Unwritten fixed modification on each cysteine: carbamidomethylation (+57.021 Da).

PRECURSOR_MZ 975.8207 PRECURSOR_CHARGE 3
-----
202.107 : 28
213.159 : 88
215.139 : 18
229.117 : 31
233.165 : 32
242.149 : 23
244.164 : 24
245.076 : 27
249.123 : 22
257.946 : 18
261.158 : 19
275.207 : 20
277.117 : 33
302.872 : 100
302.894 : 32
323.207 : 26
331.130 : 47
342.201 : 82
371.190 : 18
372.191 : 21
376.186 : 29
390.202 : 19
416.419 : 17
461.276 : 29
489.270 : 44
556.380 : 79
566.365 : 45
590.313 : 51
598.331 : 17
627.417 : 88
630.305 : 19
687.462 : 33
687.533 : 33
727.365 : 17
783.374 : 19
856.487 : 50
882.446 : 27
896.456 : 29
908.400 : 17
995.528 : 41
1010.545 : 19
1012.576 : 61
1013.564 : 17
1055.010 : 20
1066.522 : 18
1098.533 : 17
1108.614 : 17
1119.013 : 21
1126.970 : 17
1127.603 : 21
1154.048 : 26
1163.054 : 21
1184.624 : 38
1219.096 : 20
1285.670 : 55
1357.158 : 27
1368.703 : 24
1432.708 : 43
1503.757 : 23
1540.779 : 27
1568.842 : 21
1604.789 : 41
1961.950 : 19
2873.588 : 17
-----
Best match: IVEFLQSFDEITAM(ox)TGDGVNDAPALKK
Assignment confidence: 99%
PTMs: oxidation on M14
Elemental formula: C129H205N31O44S
Calculated monoisotopic mass: 2924.4477 Da
Protein: Sarcoplasmic/endoplasmic reticulum calcium ATPase 2 (Atp2a2, O55143)
Protein positions: 686-712
Observed mass: 2924.440 Da
Order not fixed by the main ion series: I1-V2, L5-Q6, D9-I11, T12-A13, G18-V19, N20-D21, P23-L25
Ions assigned:
-----
202.107 : 28 "?"
213.159 : 88 "b2+"
215.139 : 18 "IT internal"
229.117 : 31 "VE internal"
233.165 : 32 "FL-CO internal"
242.149 : 23 "LQ internal"
244.164 : 24 "?"
245.076 : 27 "DE internal"
249.123 : 22 "EF-CO internal"
257.946 : 18 "?"
261.158 : 19 "FL internal"
275.207 : 20 "y2+"
277.117 : 33 "EF internal"
302.872 : 100 "?"
302.894 : 32 "?"
323.207 : 26 "?"
331.130 : 47 "?"
342.201 : 82 "b3+"
371.190 : 18 "?"
372.191 : 21 "EFL-H2O internal"
376.186 : 29 "VEF internal"
390.202 : 19 "EFL internal"
416.419 : 17 "?"
461.276 : 29 "a4+"
489.270 : 44 "b4+"
556.380 : 79 "y5+"
566.365 : 45 "?"
590.313 : 51 "?"
598.331 : 17 "?"
627.417 : 88 "y6+"
630.305 : 19 "?"
687.462 : 33 "?"
687.533 : 33 "?"
727.365 : 17 "?"
783.374 : 19 "?"
856.487 : 50 "y8+"
882.446 : 27 "?"
896.456 : 29 "?"
908.400 : 17 "?"
995.528 : 41 "?"
1010.545 : 19 "?"
1012.576 : 61 "y10+"
1013.564 : 17 "?"
1055.010 : 20 "y20++"
1066.522 : 18 "y21-CH4SO++"
1098.533 : 17 "y21++"
1108.614 : 17 "?"
1119.013 : 21 "?"
1126.970 : 17 "?"
1127.603 : 21 "y11+"
1154.048 : 26 "y22-NH3++"
1163.054 : 21 "?"
1184.624 : 38 "y12+"
1219.096 : 20 "y23++"
1285.670 : 55 "y13+"
1357.158 : 27 "y25++"
1368.703 : 24 "y14-CH4SO+"
1432.708 : 43 "y14+"
1503.757 : 23 "?"
1540.779 : 27 "?"
1568.842 : 21 "?"
1604.789 : 41 "y16+"
1961.950 : 19 "y19+"
2873.588 : 17 "?"
-----

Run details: Sample species: Mus musculus. Recorded for this sample: genotype: wild type; treatment: anti-MCCA antibody pull-down. The digesting enzyme was trypsin. The measurements used Q Exactive as the mass spectrometer and HCD for fragmentation.